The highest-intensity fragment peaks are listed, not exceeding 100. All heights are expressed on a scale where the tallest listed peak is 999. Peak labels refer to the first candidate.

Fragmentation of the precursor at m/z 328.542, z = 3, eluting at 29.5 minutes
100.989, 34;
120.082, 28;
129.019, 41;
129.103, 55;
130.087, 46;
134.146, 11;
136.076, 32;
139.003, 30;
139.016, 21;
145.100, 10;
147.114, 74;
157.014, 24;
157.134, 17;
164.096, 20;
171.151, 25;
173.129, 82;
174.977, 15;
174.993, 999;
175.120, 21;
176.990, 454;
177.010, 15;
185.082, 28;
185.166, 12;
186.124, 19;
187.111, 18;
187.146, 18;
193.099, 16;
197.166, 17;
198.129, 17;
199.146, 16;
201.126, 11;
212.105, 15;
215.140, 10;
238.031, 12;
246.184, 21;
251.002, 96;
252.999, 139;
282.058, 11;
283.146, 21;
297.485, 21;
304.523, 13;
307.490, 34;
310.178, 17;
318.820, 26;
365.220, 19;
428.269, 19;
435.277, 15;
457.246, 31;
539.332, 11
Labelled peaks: [(147.11, "y1 +K"), (246.18, "y2 +V"), (173.13, "y3^2 +V"), (428.27, "b3 +KWL"), (129.10, "y1-18"), (130.09, "y1-17")]
Assignment: KWLPNVVK - 85%
Elemental formula: C48H78N12O10; Intensity explained: 11%; Cleavages seen: 4 of 7; Protein: Large ribosomal subunit protein bL28m (MRPL24, P36525); Residues: 95-102; Protein's organism: Saccharomyces cerevisiae; Stretches of unproven order: K1-L3, P4-N5

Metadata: Material from Saccharomyces cerevisiae was analysed. Sample conditions: material: mitochondria; genotype: fmp40 deletion; method: Orbitrap Exploris 480, DDA positive mode. Peptides were produced with trypsin as the protease. Dissociation method: HCD.